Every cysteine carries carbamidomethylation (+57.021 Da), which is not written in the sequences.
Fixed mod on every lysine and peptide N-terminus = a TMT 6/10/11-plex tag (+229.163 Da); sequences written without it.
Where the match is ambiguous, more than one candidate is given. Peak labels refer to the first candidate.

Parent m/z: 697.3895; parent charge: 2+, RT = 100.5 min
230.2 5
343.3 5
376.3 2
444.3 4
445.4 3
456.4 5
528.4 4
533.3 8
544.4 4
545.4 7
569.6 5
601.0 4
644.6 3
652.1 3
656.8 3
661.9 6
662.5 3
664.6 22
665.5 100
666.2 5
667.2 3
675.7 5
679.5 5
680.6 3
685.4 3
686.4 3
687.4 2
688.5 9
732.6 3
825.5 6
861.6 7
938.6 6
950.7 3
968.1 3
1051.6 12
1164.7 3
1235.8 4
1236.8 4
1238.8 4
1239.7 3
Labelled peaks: 533.3 (y4), 662.5 (y5), 825.5 (y6), 938.6 (y7), 1051.6 (y8), 343.3 (b1), 456.4 (b2), 569.6 (b3), 732.6 (b4), 861.6 (b5), 688.5 (precursor-H2O++)
First choice: ILLYETCPR
Match confidence: high, 99%
Modifications: only the fixed ones
Formula: C60[13C]4H105N14[15N]O17S
Calculated mass: 1392.7638 Da
Precursor error: +0.5 ppm
Matched intensity: 24%
Bond coverage: 5 of 8
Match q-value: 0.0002
From protein: T-cell surface glycoprotein CD1b (CD1B, P29016)
Residues: 178-186
Species: Homo sapiens
Neutral mass: 1392.764 Da
Stretches of unproven order: T6-R9

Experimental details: Species of origin: Homo sapiens. Sample conditions: run type: fraction series; strain: Jurkat; material: cells; health: T-cell acute lymphoblastic leukemia cell line; time: 4 hours; tmt channels: vehicle (DMSO) x3, ALV1 1 µM, ALV2 1 µM; fraction: 18. Protein digestion was performed with trypsin. MS/MS on Orbitrap Fusion Lumos, fragmentation by CID. Fragments were measured at unit resolution, so match them within 0.5 m/z.